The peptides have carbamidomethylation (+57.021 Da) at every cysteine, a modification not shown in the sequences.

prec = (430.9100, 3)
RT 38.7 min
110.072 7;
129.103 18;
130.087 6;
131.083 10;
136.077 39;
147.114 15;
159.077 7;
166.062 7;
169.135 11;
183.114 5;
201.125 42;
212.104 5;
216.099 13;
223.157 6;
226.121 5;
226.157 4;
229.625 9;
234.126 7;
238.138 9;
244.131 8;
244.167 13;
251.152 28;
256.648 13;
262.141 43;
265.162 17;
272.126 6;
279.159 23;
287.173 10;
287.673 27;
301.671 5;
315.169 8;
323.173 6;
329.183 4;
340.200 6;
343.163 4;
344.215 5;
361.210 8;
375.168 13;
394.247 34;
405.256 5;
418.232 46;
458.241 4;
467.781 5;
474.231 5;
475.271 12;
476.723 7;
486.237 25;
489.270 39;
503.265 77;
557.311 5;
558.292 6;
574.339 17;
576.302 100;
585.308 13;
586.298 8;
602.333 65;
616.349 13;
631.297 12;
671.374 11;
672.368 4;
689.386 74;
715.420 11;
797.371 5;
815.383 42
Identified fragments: y1-H2O at 129.103, y1-NH3 at 130.087, int SA-CO at 131.083, y1 at 147.114, int SA at 159.077, int LS-H2O at 183.114, int LS at 201.125, int SAG at 216.099, y2-H2O at 244.131, y2 at 262.141, int GVD at 272.126, b5 2+ at 301.671, int SAGV at 315.169, int LSAG at 329.183, int AGVD at 343.163, y3 at 361.210, y4 at 418.232, y9 2+ at 475.271, y5 at 489.270, y6-H2O at 558.292, a5 at 574.339, y6 at 576.302, b5-NH3 at 585.308, b5 at 602.333, y7-H2O at 671.374, y7 at 689.386, b6 at 715.420
Matches:
#1 (+42.01)-KGNFILSAGVDK | firm, 99%
Modified residues: acetylation on the N-terminus
Chemical formula: C58H95N15O18
Monoisotopic mass: 1289.6980 Da
Precursor mass error: +7.9 ppm
Share of listed intensity explained: 53%
Cleavages seen: 8 of 11
Source protein: F-box-like/WD repeat-containing protein TBL1XR1 (TBL1XR1, Q9BZK7)
Position in protein: 277-288
Organism: Homo sapiens
Measured neutral mass: 1289.708 Da
Residues the ladder does not order: K1-N3, F4-I5

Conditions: Sample organism: Homo sapiens. Proteins were subjected to digestion with trypsin. Fragmented by HCD.